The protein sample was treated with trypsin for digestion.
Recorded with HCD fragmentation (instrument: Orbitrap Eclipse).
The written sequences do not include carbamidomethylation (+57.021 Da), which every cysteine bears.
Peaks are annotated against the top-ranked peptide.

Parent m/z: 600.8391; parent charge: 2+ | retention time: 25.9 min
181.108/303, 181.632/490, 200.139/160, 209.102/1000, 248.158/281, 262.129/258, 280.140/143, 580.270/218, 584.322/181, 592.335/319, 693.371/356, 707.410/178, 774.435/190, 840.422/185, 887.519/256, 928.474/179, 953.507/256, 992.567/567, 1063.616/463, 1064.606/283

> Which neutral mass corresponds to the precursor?
The value is 1199.664 Da, the product of (m/z − 1.00728) and 2.

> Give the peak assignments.
248.158  y2 +TK
707.410  y7
992.567  y10 +ATI
1063.616  y11 +A
209.102  b2 +HA
280.140  b3 +A
693.371  b8
840.422  b9 +F
953.507  b10 +I
262.129  b3-H2O
181.108  a2
592.335  prec-NH3²⁺

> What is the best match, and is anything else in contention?
  HAATIGAAFITK (confidence 99%)

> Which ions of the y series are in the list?
y2, y7, y10 and y11.

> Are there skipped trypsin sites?
None present.

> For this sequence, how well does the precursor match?
Taking 600.8404 as the calculated m/z, the error equals -2.2 ppm.

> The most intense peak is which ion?
Assignment for m/z 209.102: b2, i.e. the first 2 residues (HA), charge 1+.